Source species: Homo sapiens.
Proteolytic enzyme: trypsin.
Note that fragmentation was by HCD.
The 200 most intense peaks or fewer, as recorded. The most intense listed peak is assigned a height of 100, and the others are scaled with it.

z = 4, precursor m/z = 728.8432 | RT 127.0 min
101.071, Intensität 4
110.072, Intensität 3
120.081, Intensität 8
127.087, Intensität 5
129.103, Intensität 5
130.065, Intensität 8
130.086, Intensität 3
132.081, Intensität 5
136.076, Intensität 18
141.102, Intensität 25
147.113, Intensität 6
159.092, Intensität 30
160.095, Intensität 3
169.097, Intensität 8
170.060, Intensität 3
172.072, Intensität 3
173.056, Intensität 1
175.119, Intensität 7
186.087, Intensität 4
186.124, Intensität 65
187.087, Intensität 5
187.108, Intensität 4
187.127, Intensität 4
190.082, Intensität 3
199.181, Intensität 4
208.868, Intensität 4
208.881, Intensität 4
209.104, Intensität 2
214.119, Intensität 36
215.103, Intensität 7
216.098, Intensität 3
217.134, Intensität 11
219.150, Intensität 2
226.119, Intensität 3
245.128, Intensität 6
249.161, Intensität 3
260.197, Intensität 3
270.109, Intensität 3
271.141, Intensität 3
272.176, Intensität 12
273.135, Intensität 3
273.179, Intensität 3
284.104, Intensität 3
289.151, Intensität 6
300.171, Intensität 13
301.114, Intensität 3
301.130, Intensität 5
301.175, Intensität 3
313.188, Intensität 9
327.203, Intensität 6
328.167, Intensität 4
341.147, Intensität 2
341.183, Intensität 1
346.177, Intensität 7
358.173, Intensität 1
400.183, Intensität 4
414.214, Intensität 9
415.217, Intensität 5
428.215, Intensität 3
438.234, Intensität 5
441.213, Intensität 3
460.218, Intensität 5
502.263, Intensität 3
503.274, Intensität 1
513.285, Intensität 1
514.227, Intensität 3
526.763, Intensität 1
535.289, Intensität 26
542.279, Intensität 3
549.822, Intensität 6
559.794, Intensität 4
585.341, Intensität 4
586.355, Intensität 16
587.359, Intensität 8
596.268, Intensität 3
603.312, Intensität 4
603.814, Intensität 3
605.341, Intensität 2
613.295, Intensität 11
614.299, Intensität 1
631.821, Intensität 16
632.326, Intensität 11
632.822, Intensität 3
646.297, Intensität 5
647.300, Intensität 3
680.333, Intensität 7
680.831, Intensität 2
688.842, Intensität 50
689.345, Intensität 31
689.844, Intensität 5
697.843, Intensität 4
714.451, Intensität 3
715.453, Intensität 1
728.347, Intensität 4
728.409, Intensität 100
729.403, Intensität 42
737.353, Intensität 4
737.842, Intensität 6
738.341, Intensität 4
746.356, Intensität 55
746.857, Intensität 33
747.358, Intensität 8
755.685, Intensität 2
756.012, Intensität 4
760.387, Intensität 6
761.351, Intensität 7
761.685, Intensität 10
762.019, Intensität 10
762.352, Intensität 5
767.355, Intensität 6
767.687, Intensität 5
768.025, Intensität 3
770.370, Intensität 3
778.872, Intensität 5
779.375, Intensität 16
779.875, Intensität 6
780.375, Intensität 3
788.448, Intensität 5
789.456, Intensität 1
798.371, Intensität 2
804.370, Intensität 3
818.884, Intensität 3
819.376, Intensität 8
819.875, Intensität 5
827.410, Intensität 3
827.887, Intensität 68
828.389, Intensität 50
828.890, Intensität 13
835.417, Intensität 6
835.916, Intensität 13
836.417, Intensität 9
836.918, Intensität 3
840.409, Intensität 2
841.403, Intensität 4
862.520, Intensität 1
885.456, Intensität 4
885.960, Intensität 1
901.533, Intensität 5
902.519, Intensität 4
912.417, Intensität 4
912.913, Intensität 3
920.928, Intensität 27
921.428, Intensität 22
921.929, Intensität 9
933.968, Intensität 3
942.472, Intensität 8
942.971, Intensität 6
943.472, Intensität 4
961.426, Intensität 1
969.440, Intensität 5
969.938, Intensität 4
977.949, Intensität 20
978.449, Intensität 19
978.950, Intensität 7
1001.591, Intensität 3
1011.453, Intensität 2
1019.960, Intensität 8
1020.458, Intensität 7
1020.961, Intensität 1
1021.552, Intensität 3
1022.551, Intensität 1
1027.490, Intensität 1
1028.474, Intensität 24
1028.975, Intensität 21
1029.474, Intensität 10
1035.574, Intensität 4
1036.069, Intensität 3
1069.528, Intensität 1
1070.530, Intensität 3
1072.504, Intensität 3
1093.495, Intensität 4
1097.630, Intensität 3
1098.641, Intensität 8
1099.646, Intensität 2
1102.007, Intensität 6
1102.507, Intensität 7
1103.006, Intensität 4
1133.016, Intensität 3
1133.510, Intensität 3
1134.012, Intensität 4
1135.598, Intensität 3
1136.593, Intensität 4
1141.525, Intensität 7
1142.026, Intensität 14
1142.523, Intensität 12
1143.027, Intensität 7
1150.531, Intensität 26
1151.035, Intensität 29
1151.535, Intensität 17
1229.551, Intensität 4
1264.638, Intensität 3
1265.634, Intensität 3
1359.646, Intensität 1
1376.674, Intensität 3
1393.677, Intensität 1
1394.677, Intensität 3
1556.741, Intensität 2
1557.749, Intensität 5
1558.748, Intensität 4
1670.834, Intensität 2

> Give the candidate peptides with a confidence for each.
NVVDGQPFTNWYDNGSNQVAFGRGNR
P(correct): 99%

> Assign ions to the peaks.
101.071 -> immonium Q | 120.081 -> immonium F | 136.076 -> immonium Y | 159.092 -> immonium W | 160.095 -> immonium W 13C | 172.072 -> int. NG | 173.056 -> int. DG | 175.119 -> y1 | 186.087 -> int. GQ | 186.124 -> a2 | 187.108 -> y5+++ | 187.127 -> a2 13C | 214.119 -> b2 | 215.103 -> int. VD | 216.098 -> int. TN | 217.134 -> int. PF-CO | 226.119 -> int. QP | 245.128 -> int. PF | 273.135 -> int. NW-CO | 301.114 -> int. DGQ | 301.130 -> int. NW | 313.188 -> b3 | 328.167 -> int. PFT-H2O | 346.177 -> int. PFT | 400.183 -> int. VDGQ | 428.215 -> b4 | 460.218 -> int. PFTN | 542.279 -> y5-NH3 | 559.794 -> y10++ | 596.268 -> b6-NH3 | 603.312 -> y11++ | 603.814 -> y11++ 13C | 613.295 -> b6 | 614.299 -> b6 13C | 631.821 -> y12++ | 632.326 -> y12++ 13C | 632.822 -> y12++ 13C2 | 646.297 -> int. PFTNW | 647.300 -> int. PFTNW 13C | 680.333 -> y13-NH3++ | 680.831 -> y13-NH3++ 13C | 688.842 -> y13++ | 689.345 -> y13++ 13C | 689.844 -> y13++ 13C2 | 737.353 -> y14-H2O++ | 737.842 -> y14-NH3++ | 738.341 -> y14-NH3++ 13C | 746.356 -> y14++ | 746.857 -> y14++ 13C | 747.358 -> y14++ 13C2 | 760.387 -> y7-NH3 | 767.355 -> y20+++ | 767.687 -> y20+++ 13C | 768.025 -> y20+++ 13C2 | 818.884 -> y15-H2O++ | 819.376 -> y15-NH3++ | 819.875 -> y15-NH3++ 13C | 827.887 -> y15++ | 828.389 -> y15++ 13C | 828.890 -> y15++ 13C2 | 912.417 -> y16-NH3++ | 912.913 -> y16-NH3++ 13C | 920.928 -> y16++ | 921.428 -> y16++ 13C | 921.929 -> y16++ 13C2 | 969.440 -> y17-NH3++ | 969.938 -> y17-NH3++ 13C | 977.949 -> y17++ | 978.449 -> y17++ 13C | 978.950 -> y17++ 13C2 | 1019.960 -> y18-NH3++ | 1020.458 -> y18-NH3++ 13C | 1020.961 -> y18-NH3++ 13C2 | 1028.474 -> y18++ | 1028.975 -> y18++ 13C | 1029.474 -> y18++ 13C2 | 1072.504 -> b10 | 1093.495 -> y19-NH3++ | 1102.007 -> y19++ | 1102.507 -> y19++ 13C | 1103.006 -> y19++ 13C2 | 1141.525 -> y20-H2O++ | 1142.026 -> y20-NH3++ | 1142.523 -> y20-NH3++ 13C | 1143.027 -> y20-NH3++ 13C2 | 1150.531 -> y20++ | 1151.035 -> y20++ 13C | 1151.535 -> y20++ 13C2 | 1359.646 -> y13-NH3 | 1376.674 -> y13
Looks chimeric with: IWNVIYEENC(+57.02)FKPQTIK/3 at m/z 728.04, with 147.113 -> y1 | 260.197 -> y2 | 300.171 -> b2 | 414.214 -> b3 | 513.285 -> b4 | 586.355 -> y5 | 714.451 -> y6 | 1021.552 -> y8 | 1135.598 -> y9 | 1264.638 -> y10 | 1393.677 -> y11 | 1556.741 -> y12